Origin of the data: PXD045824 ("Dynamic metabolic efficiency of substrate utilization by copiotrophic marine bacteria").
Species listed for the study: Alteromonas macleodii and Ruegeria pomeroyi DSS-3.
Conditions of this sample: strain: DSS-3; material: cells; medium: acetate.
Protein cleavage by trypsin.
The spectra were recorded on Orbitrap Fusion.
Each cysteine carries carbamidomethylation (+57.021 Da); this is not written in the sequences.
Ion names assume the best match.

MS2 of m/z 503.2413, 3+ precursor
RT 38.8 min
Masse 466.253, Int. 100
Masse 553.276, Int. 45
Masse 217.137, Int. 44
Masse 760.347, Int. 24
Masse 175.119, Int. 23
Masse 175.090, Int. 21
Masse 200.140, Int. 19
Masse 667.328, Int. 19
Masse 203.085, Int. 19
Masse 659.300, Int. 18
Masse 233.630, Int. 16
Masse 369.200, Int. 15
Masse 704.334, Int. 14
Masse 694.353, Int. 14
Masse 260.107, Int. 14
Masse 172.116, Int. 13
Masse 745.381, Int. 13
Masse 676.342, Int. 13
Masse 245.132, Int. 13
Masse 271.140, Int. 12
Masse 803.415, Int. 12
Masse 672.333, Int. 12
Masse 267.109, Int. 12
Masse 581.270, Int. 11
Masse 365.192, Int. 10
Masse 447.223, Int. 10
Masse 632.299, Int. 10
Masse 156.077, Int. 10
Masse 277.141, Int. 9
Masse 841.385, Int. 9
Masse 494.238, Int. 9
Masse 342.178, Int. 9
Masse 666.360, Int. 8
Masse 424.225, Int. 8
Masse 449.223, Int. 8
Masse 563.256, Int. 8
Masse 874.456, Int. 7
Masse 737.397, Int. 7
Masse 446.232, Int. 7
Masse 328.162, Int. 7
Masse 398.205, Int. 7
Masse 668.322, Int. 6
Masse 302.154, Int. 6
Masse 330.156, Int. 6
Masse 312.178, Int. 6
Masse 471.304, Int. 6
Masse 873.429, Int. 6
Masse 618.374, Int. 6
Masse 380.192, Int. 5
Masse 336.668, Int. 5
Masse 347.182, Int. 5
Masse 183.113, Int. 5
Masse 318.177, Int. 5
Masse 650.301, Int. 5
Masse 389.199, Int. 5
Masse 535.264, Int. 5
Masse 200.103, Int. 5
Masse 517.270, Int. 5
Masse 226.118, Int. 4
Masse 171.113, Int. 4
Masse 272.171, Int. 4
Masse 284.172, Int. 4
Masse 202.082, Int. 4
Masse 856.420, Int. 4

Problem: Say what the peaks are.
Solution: 175.12 y1; 200.14 a2; 202.08 internal-NS; 233.63 y4^2; 267.11 internal-HE; 312.18 y2; 347.18 b3-H2O; 365.19 b3; 369.20 y3; 380.19 internal-LHE; 449.22 y4-NH3; 466.25 y4; 494.24 b4; 553.28 a5; 563.26 b5-H2O; 581.27 b5; 650.30 y6-NH3; 666.36 a6; 667.33 y6; 676.34 b6-H2O; 694.35 b6; 841.39 b7

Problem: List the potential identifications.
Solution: NLHESLM(+15.99)NSPGHR
Match confidence: confident
Other possibilities: none
Another precursor seems to contribute: MQIDAQGNK (2+, m/z 502.74): 260.11 b2; 318.18 y3; 517.27 y5; 632.30 y6; 745.38 y7